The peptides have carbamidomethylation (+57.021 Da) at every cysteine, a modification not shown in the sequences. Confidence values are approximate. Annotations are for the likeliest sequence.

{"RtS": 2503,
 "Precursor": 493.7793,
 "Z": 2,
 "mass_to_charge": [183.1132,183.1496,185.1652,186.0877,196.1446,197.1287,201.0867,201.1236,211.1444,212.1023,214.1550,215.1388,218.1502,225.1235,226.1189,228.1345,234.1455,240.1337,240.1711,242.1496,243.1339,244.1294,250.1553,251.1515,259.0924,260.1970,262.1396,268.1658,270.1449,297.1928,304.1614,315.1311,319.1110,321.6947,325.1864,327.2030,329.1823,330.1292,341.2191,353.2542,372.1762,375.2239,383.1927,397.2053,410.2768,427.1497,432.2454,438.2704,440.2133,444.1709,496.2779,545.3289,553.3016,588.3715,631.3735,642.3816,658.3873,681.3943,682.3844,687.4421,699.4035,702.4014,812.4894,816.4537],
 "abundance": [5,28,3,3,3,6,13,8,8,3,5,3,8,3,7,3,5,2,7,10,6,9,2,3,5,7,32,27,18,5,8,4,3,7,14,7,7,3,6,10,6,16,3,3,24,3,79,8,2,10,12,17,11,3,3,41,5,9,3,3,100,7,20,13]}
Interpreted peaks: {"699.4035": "y7", "432.2454": "y4", "642.3816": "y6", "262.1396": "y2", "183.1496": "internal PI-CO", "268.1658": "internal LGP", "812.4894": "y8", "270.1449": "b3-H2O", "545.3289": "y5", "375.2239": "y3", "325.1864": "internal GPIG", "496.2779": "internal PIGLD", "681.3943": "y7-H2O", "244.1294": "y2-H2O", "211.1444": "internal PI", "201.1236": "internal SL", "321.6947": "y6++", "183.1132": "internal SL-H2O"}
Call: SSLGPIGLDK
Probability: 0.99
Cleavages seen: 7 of 9; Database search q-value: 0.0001; Protein's organism: Leishmania mexicana; Observed mass: 985.544 Da; Stretches of unproven order: D9-K10

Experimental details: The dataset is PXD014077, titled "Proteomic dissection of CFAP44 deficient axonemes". The sample analysed here came from Leishmania mexicana MHOM/GT/2001/U1103. The protein sample was treated with trypsin for digestion. Instrument: Q Exactive (fragmentation by HCD).